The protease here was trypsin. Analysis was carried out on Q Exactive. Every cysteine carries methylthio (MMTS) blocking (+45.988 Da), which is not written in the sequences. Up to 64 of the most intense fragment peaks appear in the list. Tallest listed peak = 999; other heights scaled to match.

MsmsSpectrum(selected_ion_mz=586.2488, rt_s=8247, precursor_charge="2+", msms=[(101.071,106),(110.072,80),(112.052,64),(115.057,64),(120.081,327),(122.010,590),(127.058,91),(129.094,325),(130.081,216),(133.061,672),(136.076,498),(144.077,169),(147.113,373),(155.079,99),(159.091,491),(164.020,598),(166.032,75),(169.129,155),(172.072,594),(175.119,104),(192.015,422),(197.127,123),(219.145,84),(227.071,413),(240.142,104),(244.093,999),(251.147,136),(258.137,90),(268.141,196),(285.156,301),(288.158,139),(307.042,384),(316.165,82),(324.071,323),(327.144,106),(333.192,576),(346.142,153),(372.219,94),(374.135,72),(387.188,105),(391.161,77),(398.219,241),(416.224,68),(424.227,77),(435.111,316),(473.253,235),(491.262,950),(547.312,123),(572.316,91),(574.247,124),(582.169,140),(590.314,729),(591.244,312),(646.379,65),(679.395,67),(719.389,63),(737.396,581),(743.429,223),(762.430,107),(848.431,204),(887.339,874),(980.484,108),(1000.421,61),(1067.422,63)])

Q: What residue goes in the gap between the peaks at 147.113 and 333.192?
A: The spacing of 186.079 matches tryptophan (W), whose residue mass is 186.079.

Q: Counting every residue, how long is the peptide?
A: The peptide is 9 residues long.

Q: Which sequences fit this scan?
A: {"(ac)-CDQFVGTWK": "99%"}

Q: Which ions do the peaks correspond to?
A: 101.07 imm(Q); 120.08 imm(F); 147.11 y1; 159.09 imm(W); 164.02 a1; 192.02 b1; 307.04 b2; 316.17 y2-NH3; 333.19 y2; 391.16 int. DQF; 424.23 y7-H2O++; 473.25 y4-H2O; 491.26 y4; 572.32 y5-H2O; 582.17 b4; 719.39 y6-H2O; 737.40 y6; 848.43 y7-NH3; 980.48 y8
Probable second peptide in the scan: IHFPLATYAPVISAEK/3 at m/z 586.33, with 398.22 b3; 547.31 y5; 646.38 y6; 679.40 b6; 743.43 y7